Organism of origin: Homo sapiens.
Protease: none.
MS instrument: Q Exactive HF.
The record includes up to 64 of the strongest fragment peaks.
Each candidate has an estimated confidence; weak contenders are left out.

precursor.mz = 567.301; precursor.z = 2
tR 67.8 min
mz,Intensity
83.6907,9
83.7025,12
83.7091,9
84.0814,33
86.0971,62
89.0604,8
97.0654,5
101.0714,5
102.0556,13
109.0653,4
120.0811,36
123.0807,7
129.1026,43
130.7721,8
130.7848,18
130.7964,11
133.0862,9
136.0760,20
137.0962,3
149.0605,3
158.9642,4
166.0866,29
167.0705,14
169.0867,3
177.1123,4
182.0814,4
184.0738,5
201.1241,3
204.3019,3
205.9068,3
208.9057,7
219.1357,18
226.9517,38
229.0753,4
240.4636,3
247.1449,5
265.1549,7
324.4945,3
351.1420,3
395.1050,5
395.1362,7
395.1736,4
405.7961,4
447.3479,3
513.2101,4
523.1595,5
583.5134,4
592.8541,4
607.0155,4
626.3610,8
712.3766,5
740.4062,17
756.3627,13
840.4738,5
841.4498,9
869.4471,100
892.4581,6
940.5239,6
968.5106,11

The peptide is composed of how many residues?
A total of 9 residues.

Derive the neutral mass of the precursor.
A neutral mass of 1132.587 Da follows from (m/z − 1.00728) × 2.

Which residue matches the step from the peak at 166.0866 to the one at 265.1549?
The gap comes to 99.0683. The residue that fits is valine (V), residue mass 99.0684.

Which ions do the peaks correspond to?
166.0866: y1+ +F
265.1549: y2+ +V
892.4581: y7+
626.3610: b5+
740.4062: b6+ +N
869.4471: b7+ +E
968.5106: b8+ +V
247.1449: y2-H2O+
841.4498: a7+
940.5239: a8+
86.0971: L/I immonium
101.0714: Q immonium
102.0556: E immonium
120.0811: F immonium

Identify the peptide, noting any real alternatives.
LQRDLNEVF [0.99]

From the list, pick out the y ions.
y1, y2 and y7.

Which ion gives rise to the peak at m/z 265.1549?
m/z 265.1549 is due to y2+, that is, the last 2 residues (VF), charge 1+.

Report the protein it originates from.
Terminal nucleotidyltransferase 4B (TENT4B, Q8NDF8), residues 269 to 277; it is shared, with other genes numbering 1.